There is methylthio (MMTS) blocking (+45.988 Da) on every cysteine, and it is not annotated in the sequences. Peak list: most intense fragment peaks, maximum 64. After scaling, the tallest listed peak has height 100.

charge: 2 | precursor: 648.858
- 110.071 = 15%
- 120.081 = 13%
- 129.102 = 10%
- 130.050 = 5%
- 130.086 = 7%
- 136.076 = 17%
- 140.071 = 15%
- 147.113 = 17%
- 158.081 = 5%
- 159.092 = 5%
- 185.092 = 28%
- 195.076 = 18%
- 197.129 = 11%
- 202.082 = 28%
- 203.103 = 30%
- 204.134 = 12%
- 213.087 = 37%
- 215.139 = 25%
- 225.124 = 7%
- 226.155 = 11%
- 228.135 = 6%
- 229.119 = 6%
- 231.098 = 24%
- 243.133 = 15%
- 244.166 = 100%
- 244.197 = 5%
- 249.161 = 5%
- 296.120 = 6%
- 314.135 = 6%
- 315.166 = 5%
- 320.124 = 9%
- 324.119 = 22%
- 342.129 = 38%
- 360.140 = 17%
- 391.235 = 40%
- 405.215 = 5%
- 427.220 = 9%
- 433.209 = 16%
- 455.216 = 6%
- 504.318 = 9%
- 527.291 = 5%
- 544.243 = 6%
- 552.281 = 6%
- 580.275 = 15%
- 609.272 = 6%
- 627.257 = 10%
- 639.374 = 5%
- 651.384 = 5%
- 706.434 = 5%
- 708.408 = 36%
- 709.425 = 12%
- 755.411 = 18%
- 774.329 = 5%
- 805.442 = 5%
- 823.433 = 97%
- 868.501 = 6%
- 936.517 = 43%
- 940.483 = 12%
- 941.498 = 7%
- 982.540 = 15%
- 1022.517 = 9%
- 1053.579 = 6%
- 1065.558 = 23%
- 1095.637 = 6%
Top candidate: SNLNIFQYIGK, probability 0.90
Modified residues: none
Formula: C60H93N15O17
Intensity explained: 15%
Cleavages seen: 6 of 10
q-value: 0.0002
Protein match: Microsomal triglyceride transfer protein large subunit (Mttp, D4A1W8)
Observed mass: 1295.701 Da
Residues the ladder does not order: S1-N2, F6-I9
What each peak is:
imm. F	120.081
y1-H2O	129.102
y1-NH3	130.086
imm. Y	136.076
y1	147.113
b2	202.082
y2	204.134
b3	315.166
y6	755.411
y7	868.501
y8	982.540
y9	1095.637

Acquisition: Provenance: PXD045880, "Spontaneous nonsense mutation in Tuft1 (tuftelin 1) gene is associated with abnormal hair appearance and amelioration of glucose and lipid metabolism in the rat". The sample was taken from Rattus norvegicus. Recorded for this sample: strain: BXH6 recombinant inbred; material: liver; genotype: wild type. Protease: trypsin. The peptide ions were fragmented by HCD; the mass spectrometer was Orbitrap Exploris 480.